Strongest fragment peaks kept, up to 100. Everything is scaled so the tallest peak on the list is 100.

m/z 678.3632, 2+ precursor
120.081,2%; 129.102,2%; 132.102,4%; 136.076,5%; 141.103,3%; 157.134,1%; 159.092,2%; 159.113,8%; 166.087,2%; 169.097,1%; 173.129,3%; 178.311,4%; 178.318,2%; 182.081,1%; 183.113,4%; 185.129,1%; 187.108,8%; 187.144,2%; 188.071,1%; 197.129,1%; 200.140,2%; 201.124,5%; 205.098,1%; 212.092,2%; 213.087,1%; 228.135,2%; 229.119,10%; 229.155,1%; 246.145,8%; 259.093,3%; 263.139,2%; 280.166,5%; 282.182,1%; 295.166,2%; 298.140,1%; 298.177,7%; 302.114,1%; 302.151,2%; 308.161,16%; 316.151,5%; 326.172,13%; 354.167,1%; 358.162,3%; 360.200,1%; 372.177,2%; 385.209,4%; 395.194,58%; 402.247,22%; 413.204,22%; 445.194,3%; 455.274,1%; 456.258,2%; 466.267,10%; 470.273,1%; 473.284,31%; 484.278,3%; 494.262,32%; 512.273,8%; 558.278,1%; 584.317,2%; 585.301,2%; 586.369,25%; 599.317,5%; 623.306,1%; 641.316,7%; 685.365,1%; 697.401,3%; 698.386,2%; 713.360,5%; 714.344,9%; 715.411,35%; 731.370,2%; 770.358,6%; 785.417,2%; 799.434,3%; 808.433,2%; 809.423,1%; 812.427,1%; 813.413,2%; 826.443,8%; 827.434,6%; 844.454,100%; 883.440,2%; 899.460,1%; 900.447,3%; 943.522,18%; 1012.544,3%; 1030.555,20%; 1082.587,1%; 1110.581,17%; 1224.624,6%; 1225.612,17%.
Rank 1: [Gln->pyro-Glu]-QTISVEELARNL (0.99)
Modified residues: cyclisation to pyroglutamate on the N-terminus | Calculated monoisotopic mass: 1354.7092 Da | Mass error: +1.9 ppm | Protein: Growth arrest-specific protein 6 (GAS6, Q14393) | Position in protein: 380-391 | Taxon: Homo sapiens | Observed mass: 1354.712 Da
Annotated peaks: 132.10 -> y1; 157.13 -> int(LA-CO); 159.11 -> int(SV-CO); 169.10 -> int(SV-H2O); 173.13 -> int(IS-CO); 183.11 -> int(IS-H2O); 185.13 -> int(LA); 187.11 -> int(SV); 201.12 -> int(IS); 213.09 -> b2; 228.14 -> y2-H2O; 229.12 -> y2-NH3; 246.15 -> y2; 259.09 -> int(EE); 298.14 -> int(SVE-H2O); 298.18 -> a3; 308.16 -> b3-H2O; 316.15 -> int(SVE); 326.17 -> b3; 354.17 -> int(EEL-H2O); 358.16 -> int(VEE); 372.18 -> int(EEL); 385.21 -> a4; 395.19 -> b4-H2O; 402.25 -> y3; 413.20 -> b4; 445.19 -> int(SVEE); 455.27 -> y4-H2O; 456.26 -> y4-NH3; 470.27 -> int(ELAR); 473.28 -> y4; 484.28 -> a5; 494.26 -> b5-H2O; 512.27 -> b5; 586.37 -> y5; 623.31 -> b6-H2O; 641.32 -> b6; 697.40 -> y6-H2O; 698.39 -> y6-NH3; 715.41 -> y6; 770.36 -> b7; 826.44 -> y7-H2O; 827.43 -> y7-NH3; 844.45 -> y7; 883.44 -> b8; 943.52 -> y8; 1012.54 -> y9-H2O; 1030.56 -> y9; 1082.59 -> a10; 1110.58 -> b10; 1224.62 -> b11

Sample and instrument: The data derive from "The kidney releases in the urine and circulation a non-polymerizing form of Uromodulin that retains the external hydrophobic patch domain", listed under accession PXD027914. The sample originates from Homo sapiens. Experimental condition: method: Orbitrap Fusion Lumos, chymotrypsin digest, EThcD. Digestion of the proteins employed chymotrypsin. Fragmentation technique: HCD.